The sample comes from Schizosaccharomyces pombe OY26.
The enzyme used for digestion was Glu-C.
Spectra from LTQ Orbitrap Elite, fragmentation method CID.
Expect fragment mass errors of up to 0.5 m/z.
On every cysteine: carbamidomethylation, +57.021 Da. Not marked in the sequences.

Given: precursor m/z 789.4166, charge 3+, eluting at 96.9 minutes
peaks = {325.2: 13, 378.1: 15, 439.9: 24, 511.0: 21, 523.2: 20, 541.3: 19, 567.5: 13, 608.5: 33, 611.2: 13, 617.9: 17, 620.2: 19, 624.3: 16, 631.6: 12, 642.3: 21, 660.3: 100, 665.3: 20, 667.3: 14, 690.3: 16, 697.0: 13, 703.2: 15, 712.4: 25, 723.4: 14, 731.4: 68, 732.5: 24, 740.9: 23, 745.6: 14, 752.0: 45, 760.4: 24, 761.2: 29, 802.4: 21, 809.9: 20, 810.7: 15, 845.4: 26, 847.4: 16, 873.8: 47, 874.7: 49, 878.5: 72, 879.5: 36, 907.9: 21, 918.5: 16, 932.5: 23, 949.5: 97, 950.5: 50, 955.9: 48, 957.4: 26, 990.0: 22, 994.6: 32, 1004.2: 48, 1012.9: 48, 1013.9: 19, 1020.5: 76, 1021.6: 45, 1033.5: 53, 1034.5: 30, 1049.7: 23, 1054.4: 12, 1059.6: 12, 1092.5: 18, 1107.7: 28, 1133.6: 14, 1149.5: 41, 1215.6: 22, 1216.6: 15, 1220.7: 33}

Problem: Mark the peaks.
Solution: 731.4 is y6, 878.5 is y7, 949.5 is y8, 1020.5 is y9, 511.0 is y9²⁺, 1133.6 is y10, 567.5 is y10²⁺, 1220.7 is y11, 667.3 is y12²⁺, 760.4 is y14²⁺, 873.8 is y16²⁺, 955.9 is y17²⁺, 1012.9 is y18²⁺, 620.2 is b5, 847.4 is b7, 918.5 is b8, 1033.5 is b9, 932.5 is y8-NH3, 325.2 is b3-H2O, 608.5 is b11-H2O²⁺, 732.5 is y6 isotope, 879.5 is y7 isotope, 950.5 is y8 isotope, 1021.6 is y9 isotope, 1034.5 is b9 isotope

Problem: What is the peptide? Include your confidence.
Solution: [+42.0106]-ATQNYKVADISLAAFGRKELE, 0.99

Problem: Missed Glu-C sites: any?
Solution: Missed cleavage count: 1; located after E19.

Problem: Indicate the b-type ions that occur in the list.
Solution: b5, b7, b8 and b9.